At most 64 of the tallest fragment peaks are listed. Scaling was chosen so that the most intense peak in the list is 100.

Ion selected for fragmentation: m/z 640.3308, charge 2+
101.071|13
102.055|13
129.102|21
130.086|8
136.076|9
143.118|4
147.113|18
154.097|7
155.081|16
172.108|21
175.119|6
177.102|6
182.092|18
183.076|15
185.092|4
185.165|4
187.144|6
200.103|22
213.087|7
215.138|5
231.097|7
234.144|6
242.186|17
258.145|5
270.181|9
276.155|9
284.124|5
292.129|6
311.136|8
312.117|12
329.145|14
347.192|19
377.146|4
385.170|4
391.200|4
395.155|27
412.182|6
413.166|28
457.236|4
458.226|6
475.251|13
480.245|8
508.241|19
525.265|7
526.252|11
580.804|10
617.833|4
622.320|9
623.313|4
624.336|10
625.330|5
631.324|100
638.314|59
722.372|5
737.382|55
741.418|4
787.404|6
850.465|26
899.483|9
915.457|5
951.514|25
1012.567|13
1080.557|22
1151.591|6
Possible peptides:
- QAETLVYQAEK | secure, 99%
Molecular formula: C56H90N14O20
Matched intensity: 76%
Cleavages seen: 10 of 10
Neutral mass: 1278.647 Da
Cleavage: one end was not made by the enzyme
Assignments: [(101.071, "a1"), (102.055, "immonium E"), (129.102, "y1-H2O"), (130.086, "y1-NH3"), (136.076, "immonium Y"), (147.113, "y1"), (172.108, "a2"), (182.092, "b2-H2O"), (183.076, "b2-NH3"), (187.144, "internal TL-CO"), (200.103, "b2"), (213.087, "internal ET-H2O"), (215.138, "internal TL"), (231.097, "internal ET"), (258.145, "y2-H2O"), (276.155, "y2"), (292.129, "internal YQ"), (311.136, "b3-H2O"), (312.117, "b3-NH3"), (329.145, "b3"), (347.192, "y3"), (391.200, "internal VYQ"), (412.182, "b4-H2O"), (413.166, "b4-NH3"), (457.236, "y4-H2O"), (458.226, "y4-NH3"), (475.251, "y4"), (525.265, "b5-H2O"), (526.252, "b5-NH3"), (624.336, "b6-H2O"), (631.324, "parent-H2O²⁺"), (638.314, "y5"), (737.382, "y6"), (787.404, "b7-H2O"), (850.465, "y7"), (915.457, "b8-H2O"), (951.514, "y8"), (1080.557, "y9"), (1151.591, "y10")]

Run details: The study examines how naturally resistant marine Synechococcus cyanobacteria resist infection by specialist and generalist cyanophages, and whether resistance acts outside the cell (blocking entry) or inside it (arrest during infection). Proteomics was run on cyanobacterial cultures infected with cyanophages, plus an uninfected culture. Sample details: organism: Synechococcus; treatment: cyanophage infection. Proteins were proteolysed with trypsin. Instrument used: Q Exactive. Fragmentation used: HCD.